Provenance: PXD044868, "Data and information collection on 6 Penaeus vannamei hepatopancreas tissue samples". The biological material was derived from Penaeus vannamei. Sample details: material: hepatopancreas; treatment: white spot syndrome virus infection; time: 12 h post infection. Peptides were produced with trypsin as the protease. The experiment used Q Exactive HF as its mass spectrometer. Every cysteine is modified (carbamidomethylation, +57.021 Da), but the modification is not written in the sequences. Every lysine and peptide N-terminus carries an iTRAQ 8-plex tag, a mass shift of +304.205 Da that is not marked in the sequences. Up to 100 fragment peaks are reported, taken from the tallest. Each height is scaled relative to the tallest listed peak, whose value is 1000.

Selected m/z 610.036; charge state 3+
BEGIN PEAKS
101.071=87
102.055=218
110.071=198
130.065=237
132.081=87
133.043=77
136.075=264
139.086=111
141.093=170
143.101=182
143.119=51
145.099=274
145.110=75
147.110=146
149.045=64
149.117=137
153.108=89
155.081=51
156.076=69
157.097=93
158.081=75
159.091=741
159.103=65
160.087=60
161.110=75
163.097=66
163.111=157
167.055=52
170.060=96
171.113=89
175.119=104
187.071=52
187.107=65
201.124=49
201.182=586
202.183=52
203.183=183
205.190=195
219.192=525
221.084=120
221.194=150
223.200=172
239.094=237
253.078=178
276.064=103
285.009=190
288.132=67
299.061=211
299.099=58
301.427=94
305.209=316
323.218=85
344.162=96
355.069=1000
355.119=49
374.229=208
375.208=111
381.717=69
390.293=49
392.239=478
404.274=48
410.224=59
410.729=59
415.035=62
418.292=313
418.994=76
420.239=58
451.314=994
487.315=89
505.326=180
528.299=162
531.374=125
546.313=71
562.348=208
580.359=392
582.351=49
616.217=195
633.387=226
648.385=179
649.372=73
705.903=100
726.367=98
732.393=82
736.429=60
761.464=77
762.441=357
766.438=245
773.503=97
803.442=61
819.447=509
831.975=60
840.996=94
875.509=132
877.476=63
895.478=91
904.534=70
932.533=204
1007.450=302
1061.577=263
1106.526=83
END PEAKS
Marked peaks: {"y1": 451.314, "y2": 582.351, "y4": 736.429, "y6++": 528.299, "y9++": 705.903, "b1": 418.292, "b2": 531.374, "b4": 773.503, "y5-NH3": 875.509, "imm(E)": 102.055, "imm(Y)": 136.075, "tag ion": 305.209}
Possible sequences:
#1 LIIEYRPGMK, fair, 75%